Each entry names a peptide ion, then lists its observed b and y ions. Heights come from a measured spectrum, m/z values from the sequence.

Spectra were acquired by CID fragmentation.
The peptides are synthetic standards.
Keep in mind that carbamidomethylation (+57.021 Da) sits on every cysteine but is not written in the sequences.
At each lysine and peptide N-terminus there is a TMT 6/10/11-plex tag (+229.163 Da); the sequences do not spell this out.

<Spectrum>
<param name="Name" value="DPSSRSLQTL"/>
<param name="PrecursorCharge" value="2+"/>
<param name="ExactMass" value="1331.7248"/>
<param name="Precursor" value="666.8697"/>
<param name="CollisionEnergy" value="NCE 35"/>
<mz_values>345.1971 386.7112 430.2272 486.7692 529.2819 550.7985 601.3223 616.3140 717.4254 772.4151 804.4574 972.5312 988.5422 1100.5897</mz_values>
<intensity_values>700 20 30 30 20 110 200 20 10 10 20 20 1000 10</intensity_values>
<label>"b1" "b5++" "b6++" "b7++" "b3" "b8++" "b9++" "b4" "y6" "b5" "y7" "b7" "y9" "b8"</label>
</Spectrum>

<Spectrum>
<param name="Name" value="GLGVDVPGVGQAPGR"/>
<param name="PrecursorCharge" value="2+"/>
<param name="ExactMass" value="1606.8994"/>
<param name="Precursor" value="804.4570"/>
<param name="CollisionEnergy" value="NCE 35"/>
<mz_values>287.1917 329.1932 400.2757 457.2972 528.2889 556.3656 585.3104 671.3926 684.3787 741.4002 770.4610 838.4530 867.5137 924.5352 937.5214 1023.6036 1052.5483 1080.6251 1151.6167 1208.6836 1279.7208 1321.7223 1433.7950</mz_values>
<intensity_values>30 40 80 80 60 80 60 1000 10 40 280 410 10 20 790 50 120 20 30 130 70 30 20</intensity_values>
<label>"b1" "y3" "b2" "b3" "y5" "b4" "y6" "b5" "y7" "y8" "b6" "y9" "b7" "b8" "y10" "b9" "y11" "b10" "y12" "b11" "b12" "y14" "b14"</label>
</Spectrum>

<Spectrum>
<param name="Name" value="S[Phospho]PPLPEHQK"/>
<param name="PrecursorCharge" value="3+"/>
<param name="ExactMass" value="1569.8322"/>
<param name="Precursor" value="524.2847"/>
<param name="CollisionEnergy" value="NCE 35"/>
<mz_values>321.2003 376.2757 397.1686 434.2479 490.7899 494.2213 504.3343 534.2598 539.3163 587.8427 598.2891 641.3932 704.3582 770.4358 867.4886 930.4535</mz_values>
<intensity_values>220 170 300 330 50 20 230 80 20 1000 70 80 220 20 40 60</intensity_values>
<label>"y3++" "y1" "b1" "y5++" "y6++" "b2" "y2" "b7++" "y7++" "y8++" "b8++" "y3" "b4" "y4" "y5" "b6"</label>
</Spectrum>

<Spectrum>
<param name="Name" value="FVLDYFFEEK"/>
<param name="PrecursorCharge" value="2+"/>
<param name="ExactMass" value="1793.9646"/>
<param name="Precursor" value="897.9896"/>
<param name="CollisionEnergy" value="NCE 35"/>
<mz_values>376.2757 377.2386 476.3070 505.3183 589.3911 603.7977 634.3609 704.4180 709.8739 781.4293 867.4814 928.4977 1014.5498 1091.5610 1161.6182 1206.5880 1290.6608 1319.6721 1418.7405 1419.7034</mz_values>
<intensity_values>270 320 310 210 170 10 130 1000 10 220 270 160 110 580 60 140 70 130 70 310</intensity_values>
<label>"y1" "b1" "b2" "y2" "b3" "y7++" "y3" "b4" "y9++" "y4" "b5" "y5" "b6" "y6" "b7" "y7" "b8" "y8" "y9" "b9"</label>
</Spectrum>

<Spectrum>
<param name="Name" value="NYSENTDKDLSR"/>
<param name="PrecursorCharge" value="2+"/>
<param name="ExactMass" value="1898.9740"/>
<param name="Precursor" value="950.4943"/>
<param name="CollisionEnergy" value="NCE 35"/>
<mz_values>344.2131 375.2350 490.2620 507.2765 589.3223 594.3085 697.3597 705.8669 723.3511 763.3804 778.8914 819.9224 837.3940 847.5199 863.4384 938.4417 962.5468 1053.4686 1063.5945 1177.6375 1306.6801 1393.7120 1410.7266 1525.7534 1556.7754 1638.8375 1725.8695</mz_values>
<intensity_values>80 290 30 100 30 60 20 30 160 170 60 60 70 1000 210 20 30 870 50 130 40 80 20 290 40 10 60</intensity_values>
<label>"b1" "y3" "y4" "b2" "y8++" "b3" "y10++" "b8++" "b4" "b9++" "y11++" "b10++" "b5" "y5" "b11++" "b6" "y6" "b7" "y7" "y8" "y9" "y10" "b8" "b9" "y11" "b10" "b11"</label>
</Spectrum>